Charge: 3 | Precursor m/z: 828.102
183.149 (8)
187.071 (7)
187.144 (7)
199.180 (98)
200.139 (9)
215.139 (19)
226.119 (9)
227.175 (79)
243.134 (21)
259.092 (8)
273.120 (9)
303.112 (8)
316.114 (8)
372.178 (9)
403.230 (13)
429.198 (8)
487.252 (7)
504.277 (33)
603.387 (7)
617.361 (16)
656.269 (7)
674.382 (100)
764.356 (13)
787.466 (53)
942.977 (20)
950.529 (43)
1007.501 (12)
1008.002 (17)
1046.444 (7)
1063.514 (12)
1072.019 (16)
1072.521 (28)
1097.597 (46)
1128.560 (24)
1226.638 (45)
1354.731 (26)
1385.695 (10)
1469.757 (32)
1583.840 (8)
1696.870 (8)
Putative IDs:
* LLIEEGMNIDKEFYLGITLDR - 0.99
Formula: C112H180N26O35S
Theoretical neutral mass: 2481.2825 Da
Share of listed intensity explained: 92%
Bond coverage: 14 of 20
Source protein: Succinate--CoA ligase [ADP-forming] subunit beta (sucC, Q8KFE7)
Residues: 100-120
Protein's organism: Chlorobaculum tepidum
Observed mass: 2481.284 Da
Residues whose order the peaks leave open: G6-I9, L19-R21
Peaks accounted for: 187.071: internal EG | 187.144: internal IT-CO | 199.180: a2 | 215.139: internal IT | 227.175: b2 | 243.134: internal IE | 259.092: internal EE | 273.120: y2-NH3 | 303.112: internal GMN | 316.114: internal EEG | 372.178: internal IEE | 403.230: y3 | 429.198: internal IEEG | 487.252: y4-NH3 | 504.277: y4 | 617.361: y5 | 674.382: y6 | 787.466: y7 | 942.977: y16²⁺ | 950.529: y8 | 1007.501: y17²⁺ | 1008.002: y17²⁺ isotope | 1063.514: y18-NH3²⁺ | 1072.019: y18²⁺ | 1072.521: y18²⁺ isotope | 1097.597: y9 | 1128.560: b10 | 1226.638: y10 | 1354.731: y11 | 1385.695: b12 | 1469.757: y12

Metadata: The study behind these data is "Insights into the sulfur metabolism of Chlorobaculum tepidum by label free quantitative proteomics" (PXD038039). organism=Chlorobaculum tepidum TLS. Recorded for this sample: material: whole cell lysate; time: 20 hours post incubation. Digestion protease: trypsin. Fragmentation method: HCD.